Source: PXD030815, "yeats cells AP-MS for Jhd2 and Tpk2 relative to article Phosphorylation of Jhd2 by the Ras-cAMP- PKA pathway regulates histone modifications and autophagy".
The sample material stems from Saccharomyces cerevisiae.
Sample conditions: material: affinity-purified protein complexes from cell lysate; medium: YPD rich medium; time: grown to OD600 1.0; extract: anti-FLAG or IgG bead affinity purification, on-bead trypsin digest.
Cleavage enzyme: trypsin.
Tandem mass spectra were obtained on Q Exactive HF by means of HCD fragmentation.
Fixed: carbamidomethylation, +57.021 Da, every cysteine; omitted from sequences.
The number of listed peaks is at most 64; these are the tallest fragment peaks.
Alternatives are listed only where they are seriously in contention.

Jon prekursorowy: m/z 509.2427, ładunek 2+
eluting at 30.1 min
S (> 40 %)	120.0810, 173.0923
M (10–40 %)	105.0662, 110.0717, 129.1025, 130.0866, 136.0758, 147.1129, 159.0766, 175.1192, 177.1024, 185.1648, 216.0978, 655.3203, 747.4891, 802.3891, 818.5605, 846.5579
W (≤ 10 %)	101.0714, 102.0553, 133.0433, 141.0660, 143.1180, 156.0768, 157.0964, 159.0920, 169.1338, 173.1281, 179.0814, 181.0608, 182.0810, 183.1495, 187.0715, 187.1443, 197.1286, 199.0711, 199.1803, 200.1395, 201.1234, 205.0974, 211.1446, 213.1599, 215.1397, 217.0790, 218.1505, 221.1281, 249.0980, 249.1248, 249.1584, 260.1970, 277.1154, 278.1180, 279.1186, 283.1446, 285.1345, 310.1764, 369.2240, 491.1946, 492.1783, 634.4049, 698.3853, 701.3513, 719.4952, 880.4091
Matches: {"SQFGFFER": 0.35}
Matched peaks:
- 175.1192: y1 +R
- 655.3203: y5
- 802.3891: y6 +F
- 216.0978: b2 +SQ
- 199.0711: b2-NH3
- 101.0714: imm Q
- 102.0553: imm E
- 120.0810: imm F